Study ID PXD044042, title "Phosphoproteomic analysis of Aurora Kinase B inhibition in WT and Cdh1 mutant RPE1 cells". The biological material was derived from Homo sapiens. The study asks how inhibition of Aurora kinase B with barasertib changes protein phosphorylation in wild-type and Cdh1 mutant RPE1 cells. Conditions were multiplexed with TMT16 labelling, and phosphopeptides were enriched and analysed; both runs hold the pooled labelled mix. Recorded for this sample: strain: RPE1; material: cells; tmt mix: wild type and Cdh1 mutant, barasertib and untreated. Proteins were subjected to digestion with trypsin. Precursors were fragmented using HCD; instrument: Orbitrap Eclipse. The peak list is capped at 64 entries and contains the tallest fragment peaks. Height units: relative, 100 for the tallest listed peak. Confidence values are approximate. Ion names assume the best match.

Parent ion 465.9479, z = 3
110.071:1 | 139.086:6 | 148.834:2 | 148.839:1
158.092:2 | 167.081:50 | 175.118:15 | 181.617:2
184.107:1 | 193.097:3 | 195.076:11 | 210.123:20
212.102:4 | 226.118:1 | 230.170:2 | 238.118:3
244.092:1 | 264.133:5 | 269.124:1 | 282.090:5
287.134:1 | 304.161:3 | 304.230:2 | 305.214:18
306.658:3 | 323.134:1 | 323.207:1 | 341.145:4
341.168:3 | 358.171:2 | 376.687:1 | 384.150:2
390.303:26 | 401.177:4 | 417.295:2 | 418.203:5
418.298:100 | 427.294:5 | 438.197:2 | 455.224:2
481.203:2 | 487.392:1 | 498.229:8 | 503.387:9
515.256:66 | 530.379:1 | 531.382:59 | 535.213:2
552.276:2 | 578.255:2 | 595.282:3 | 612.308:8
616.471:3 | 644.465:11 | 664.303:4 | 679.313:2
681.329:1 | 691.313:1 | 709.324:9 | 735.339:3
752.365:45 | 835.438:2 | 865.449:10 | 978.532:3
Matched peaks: 139.09 = internal S[Dehydrated]P-CO | 158.09 = y1-NH3 | 167.08 = internal S[Dehydrated]P | 175.12 = y1 | 184.11 = internal PN-CO | 212.10 = internal PN | 238.12 = internal AS[Dehydrated]P | 244.09 = internal NE | 264.13 = internal S[Dehydrated]PP | 287.13 = y2-NH3 | 304.16 = y2 | 305.21 = intact tag | 306.66 = y5 2+ | 323.13 = internal PNE-H2O | 341.15 = internal PNE | 341.17 = y6 2+ | 376.69 = y7 2+ | 390.30 = a1 | 401.18 = y3-NH3 | 418.20 = y3 | 418.30 = b1 | 438.20 = internal PPNE | 498.23 = y4-NH3 | 503.39 = a2 | 515.26 = y4 | 531.38 = b2 | 595.28 = y5-NH3 | 612.31 = y5 | 616.47 = a3 | 644.47 = b3 | 664.30 = y6-NH3 | 681.33 = y6 | 735.34 = y7-NH3 | 752.37 = y7 | 865.45 = y8 | 978.53 = y9
First choice: [TMTpro]-LLLAS[Dehydrated]PPNER (0.90)
PTMs: a TMTpro tag on the N-terminus and dehydration on S5 | Elemental formula: C57[13C]7H107N15[15N]2O17 | Theoretical neutral mass: 1394.8206 Da | Mass error: +0.9 ppm | Share of listed intensity explained: 85% | Cleavages seen: 9 of 9 | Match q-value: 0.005 | Protein: Rho GTPase-activating protein 29 (ARHGAP29, Q52LW3) | Position in protein: 1025-1034 | Taxon: Homo sapiens | Precursor neutral mass: 1394.822 Da